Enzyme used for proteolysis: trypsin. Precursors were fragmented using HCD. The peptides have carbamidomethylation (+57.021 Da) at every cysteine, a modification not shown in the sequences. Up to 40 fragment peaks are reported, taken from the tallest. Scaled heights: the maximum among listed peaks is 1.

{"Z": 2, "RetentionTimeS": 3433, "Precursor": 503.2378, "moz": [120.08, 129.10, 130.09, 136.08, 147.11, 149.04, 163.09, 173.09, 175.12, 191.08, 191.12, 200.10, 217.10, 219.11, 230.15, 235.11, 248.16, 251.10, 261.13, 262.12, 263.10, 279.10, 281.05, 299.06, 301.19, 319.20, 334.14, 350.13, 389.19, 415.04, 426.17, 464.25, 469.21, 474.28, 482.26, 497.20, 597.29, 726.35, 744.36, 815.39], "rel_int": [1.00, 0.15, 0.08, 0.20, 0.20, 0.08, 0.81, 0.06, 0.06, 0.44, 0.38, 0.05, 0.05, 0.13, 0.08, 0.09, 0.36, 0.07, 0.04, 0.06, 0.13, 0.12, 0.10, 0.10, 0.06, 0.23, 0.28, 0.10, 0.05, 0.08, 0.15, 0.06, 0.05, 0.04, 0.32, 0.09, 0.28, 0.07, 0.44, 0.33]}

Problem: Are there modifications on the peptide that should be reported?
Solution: The answer is yes: carbamylation on the N-terminus.

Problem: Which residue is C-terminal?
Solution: Lysine, symbol K.

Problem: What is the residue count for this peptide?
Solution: 8 residues in total.

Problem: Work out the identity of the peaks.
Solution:
- 147.11: y1
- 248.16: y2
- 319.20: y3
- 482.26: y4
- 597.29: y5
- 744.36: y6
- 815.39: y7
- 191.08: b1
- 262.12: b2
- 129.10: y1-H2O
- 130.09: y1-NH3
- 230.15: y2-H2O
- 301.19: y3-H2O
- 464.25: y4-H2O
- 726.35: y6-H2O
- 163.09: a1
- 173.09: int(AT)
- 191.12: int(AF-CO)
- 219.11: int(AF)
- 235.11: int(YA)
- 251.10: int(DY-CO)
- 263.10: int(FD)
- 279.10: int(DY)
- 334.14: int(AFD)
- 350.13: int(DYA)
- 426.17: int(FDY)
- 497.20: int(AFDY)
- 120.08: immonium F
- 136.08: immonium Y

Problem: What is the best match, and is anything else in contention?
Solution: [Carbamyl]-FAFDYATK
Probability correct: 0.99

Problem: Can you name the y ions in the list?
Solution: y1, y2, y3, y4, y5, y6 and y7.